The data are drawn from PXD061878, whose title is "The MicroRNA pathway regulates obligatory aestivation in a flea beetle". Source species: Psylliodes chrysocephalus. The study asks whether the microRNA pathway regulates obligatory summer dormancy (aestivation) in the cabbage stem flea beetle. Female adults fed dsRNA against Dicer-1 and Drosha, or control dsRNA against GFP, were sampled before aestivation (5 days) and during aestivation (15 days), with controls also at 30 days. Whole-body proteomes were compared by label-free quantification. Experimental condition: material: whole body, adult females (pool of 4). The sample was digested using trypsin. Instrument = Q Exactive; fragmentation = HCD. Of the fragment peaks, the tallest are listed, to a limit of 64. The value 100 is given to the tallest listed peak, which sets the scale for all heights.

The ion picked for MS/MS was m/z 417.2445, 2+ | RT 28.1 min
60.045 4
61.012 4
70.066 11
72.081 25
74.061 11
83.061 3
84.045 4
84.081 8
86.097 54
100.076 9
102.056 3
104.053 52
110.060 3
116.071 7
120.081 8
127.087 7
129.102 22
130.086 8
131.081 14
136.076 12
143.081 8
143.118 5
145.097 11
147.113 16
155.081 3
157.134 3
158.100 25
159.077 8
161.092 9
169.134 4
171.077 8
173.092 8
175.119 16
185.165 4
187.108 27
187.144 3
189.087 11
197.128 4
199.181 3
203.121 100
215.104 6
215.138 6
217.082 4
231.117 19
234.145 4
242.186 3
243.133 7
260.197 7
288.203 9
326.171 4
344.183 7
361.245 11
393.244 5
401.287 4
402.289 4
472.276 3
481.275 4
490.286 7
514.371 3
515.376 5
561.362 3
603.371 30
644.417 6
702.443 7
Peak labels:
147.11: y1 +K
260.20: y2 +L
361.25: y3 +T
490.29: y4 +E
603.37: y5 +I
702.44: y6 +V
231.12: b2 +MV
129.10: y1-H2O
130.09: y1-NH3
242.19: y2-H2O
472.28: y4-H2O
203.12: a2
187.14: int TL-CO
197.13: int TL-H2O
215.14: int TL
243.13: int IE
326.17: int IET-H2O
344.18: int IET
72.08: imm(V)
74.06: imm(T)
84.05: imm(E-H2O)
84.08: imm(K-NH3)
86.10: imm(L/I)
102.06: imm(E)
104.05: imm(M)
Interpretation: MVIETLK
Certainty: high
Could also be: -
Mods: none | Matched intensity: 59% | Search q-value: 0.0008 | Observed mass: 832.474 Da | Stretches of unproven order: none